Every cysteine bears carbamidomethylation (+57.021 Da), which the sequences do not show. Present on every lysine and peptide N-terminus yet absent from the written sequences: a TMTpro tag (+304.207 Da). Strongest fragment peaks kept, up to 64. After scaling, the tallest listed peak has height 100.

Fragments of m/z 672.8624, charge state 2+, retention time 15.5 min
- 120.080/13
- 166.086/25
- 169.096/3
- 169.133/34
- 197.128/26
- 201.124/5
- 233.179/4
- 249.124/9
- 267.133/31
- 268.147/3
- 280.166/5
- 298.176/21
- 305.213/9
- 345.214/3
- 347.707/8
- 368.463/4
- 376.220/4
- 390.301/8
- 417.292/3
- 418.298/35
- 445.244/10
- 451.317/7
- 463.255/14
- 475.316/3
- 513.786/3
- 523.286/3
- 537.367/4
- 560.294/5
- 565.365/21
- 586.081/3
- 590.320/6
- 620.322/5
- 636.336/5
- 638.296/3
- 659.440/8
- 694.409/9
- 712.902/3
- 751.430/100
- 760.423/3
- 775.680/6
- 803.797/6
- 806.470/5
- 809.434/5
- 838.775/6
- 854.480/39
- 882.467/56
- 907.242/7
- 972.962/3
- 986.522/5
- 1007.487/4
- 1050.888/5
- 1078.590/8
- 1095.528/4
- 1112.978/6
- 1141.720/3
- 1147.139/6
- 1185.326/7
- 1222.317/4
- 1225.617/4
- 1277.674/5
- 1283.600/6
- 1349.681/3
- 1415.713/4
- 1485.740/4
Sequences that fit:
1. IFEGMPVFT (low, 45%)
2. IFEMGPVFT (very low, 30%)
3. something unlisted (very low, 25%)
These differ by one swap of neighbours.
Precursor neutral mass: 1343.710 Da
Peak annotations for the leading candidate:
ion	m/z
y2	267.13
y4	463.26
b1	418.30
b2	565.37
b3	694.41
b4	751.43
b5	882.47
b7	1078.59
y2-18	249.12
y4-18	445.24
a1	390.30
a2	537.37
a5	854.48
internal PV-28	169.13
internal PV	197.13
immonium F	120.08
cleaved tag	305.21

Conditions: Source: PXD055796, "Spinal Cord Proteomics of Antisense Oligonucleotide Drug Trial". This one is from Homo sapiens. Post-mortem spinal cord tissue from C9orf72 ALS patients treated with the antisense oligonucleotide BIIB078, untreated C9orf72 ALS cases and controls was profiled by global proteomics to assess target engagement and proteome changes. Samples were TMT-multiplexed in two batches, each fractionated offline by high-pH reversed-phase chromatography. The sample: run type: fraction series; material: spinal cord tissue; extract: high-pH reversed-phase peptide fraction; fraction: 06. Proteins were digested with trypsin. Acquired on Orbitrap Astral with HCD.